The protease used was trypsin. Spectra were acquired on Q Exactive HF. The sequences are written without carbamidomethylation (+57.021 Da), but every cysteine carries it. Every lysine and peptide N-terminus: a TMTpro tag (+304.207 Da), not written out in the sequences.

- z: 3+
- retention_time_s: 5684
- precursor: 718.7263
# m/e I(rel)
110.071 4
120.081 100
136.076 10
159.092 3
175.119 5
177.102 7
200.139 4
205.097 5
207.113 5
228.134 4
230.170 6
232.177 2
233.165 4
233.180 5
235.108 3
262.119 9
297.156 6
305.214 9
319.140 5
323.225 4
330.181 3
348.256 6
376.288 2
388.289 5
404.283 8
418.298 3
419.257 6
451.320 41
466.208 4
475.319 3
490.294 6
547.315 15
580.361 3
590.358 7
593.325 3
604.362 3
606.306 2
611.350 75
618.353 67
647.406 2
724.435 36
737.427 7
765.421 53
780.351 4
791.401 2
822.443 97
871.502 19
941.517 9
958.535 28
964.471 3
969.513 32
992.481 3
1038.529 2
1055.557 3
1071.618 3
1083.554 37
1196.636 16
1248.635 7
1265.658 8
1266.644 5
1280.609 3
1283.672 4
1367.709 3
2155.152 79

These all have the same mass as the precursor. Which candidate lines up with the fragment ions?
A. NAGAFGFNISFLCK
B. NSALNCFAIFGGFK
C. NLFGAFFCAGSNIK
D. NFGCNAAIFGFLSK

A = NAGAFGFNISFLCK. The b and y ions that match come to 16 for A, 3 for B, 2 for C and 2 for D.

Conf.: 99%
Peak annotations:
  120.081 imm. F
  177.102 FG-CO internal
  200.139 NI-CO internal
  205.097 FG internal
  207.113 SF-CO internal
  228.134 NI internal
  235.108 SF internal
  262.119 FN internal
  305.214 cleaved tag
  319.140 GFN internal
  419.257 b1
  451.320 y1
  466.208 FGFN internal
  490.294 b2
  547.315 b3
  590.358 a4
  611.350 y2
  618.353 b4
  724.435 y3
  737.427 a5
  765.421 b5
  822.443 b6
  871.502 y4
  941.517 y5-NH3
  958.535 y5
  969.513 b7
  1055.557 a8
  1071.618 y6
  1083.554 b8
  1196.636 b9
  1265.658 b10-H2O
  1266.644 b10-NH3
  1283.672 b10